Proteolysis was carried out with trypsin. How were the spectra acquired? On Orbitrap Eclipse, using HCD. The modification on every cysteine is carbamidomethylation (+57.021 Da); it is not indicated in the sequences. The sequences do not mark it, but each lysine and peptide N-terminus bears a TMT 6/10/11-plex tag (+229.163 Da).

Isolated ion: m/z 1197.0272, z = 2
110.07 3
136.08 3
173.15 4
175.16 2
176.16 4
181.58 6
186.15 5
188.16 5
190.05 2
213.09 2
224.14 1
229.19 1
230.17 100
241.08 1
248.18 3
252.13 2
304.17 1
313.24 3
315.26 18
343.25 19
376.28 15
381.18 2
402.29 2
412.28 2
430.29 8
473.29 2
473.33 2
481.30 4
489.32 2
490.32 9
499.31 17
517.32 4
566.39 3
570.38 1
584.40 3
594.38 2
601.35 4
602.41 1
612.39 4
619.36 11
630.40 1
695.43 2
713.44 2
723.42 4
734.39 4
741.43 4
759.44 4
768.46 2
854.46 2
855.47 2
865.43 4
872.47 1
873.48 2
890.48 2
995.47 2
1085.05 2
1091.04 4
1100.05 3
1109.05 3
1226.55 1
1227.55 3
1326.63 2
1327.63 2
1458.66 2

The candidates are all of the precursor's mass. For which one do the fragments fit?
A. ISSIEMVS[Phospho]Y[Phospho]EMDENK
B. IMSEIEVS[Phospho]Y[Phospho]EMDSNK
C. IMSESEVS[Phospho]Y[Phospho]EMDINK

A, ISSIEMVS[Phospho]Y[Phospho]EMDENK. The counts of b and y ions that match are 11 for A, 3 for B and 3 for C.

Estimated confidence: 0.95
Also possible: ISS[Phospho]IEMVS[Phospho]YEMDENK, 0.05
Assigned peaks (top candidate):
mz,ion
376.28,y1
490.32,y2
619.36,y3
734.39,y4
865.43,y5
343.25,b1
430.29,b2
517.32,b3
630.40,b4
759.44,b5
890.48,b6
473.29,y2-17
601.35,y3-18
412.28,b2-18
499.31,b3-18
612.39,b4-18
741.43,b5-18
872.47,b6-18
315.26,a1
402.29,a2
489.32,a3
602.41,a4
136.08,immonium Y
230.17,whole tag